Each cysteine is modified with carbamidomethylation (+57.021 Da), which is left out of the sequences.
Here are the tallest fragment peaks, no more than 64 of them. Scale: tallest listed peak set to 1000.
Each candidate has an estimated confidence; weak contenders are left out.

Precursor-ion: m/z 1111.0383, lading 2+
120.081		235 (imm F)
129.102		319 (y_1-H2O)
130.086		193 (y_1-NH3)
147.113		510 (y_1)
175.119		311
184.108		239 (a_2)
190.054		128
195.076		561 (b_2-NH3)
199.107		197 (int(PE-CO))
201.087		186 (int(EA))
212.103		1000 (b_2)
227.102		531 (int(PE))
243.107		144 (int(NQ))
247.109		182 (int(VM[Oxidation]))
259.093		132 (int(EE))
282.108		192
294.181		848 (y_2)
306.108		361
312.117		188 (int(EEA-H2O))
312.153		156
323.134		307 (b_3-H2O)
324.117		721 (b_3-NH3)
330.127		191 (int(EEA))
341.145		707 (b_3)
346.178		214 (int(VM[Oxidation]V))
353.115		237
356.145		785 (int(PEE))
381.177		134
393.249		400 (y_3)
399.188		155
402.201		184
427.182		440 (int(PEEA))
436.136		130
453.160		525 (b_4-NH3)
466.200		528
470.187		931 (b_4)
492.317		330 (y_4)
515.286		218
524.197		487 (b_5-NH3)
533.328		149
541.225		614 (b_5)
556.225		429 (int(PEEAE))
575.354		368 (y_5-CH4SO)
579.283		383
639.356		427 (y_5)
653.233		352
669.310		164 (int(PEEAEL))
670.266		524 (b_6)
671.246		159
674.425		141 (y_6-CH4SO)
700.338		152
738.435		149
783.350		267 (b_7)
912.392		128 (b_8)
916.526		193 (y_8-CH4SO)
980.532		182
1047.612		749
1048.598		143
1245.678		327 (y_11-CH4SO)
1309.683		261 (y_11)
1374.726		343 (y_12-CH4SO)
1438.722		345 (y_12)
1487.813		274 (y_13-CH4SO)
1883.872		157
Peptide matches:
#1 NPEEAELEDTLNQVM[Oxidation]VVFK 99%
Modified residues: oxidation on M15
Formula: C96H153N23O35S
Mass error: +0.0 ppm
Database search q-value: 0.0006
Precursor neutral mass: 2220.062 Da
Residues whose order the peaks leave open: N1-P2, D9-V14

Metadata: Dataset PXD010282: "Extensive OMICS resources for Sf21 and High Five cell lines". Organisms in this study: Spodoptera frugiperda and Trichoplusia ni. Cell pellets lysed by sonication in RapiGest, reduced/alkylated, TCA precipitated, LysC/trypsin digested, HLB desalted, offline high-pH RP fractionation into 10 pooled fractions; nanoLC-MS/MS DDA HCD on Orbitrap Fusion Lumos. Conditions of this sample: strain: Sf21; material: cells; extract: tryptic peptides, high pH reversed-phase prefractionated; method: MaxQuant Andromeda peak list, HCD FTMS. Peptides were produced with trypsin as the protease. Fragments with a clear isotope pattern were recalculated as singly charged ions.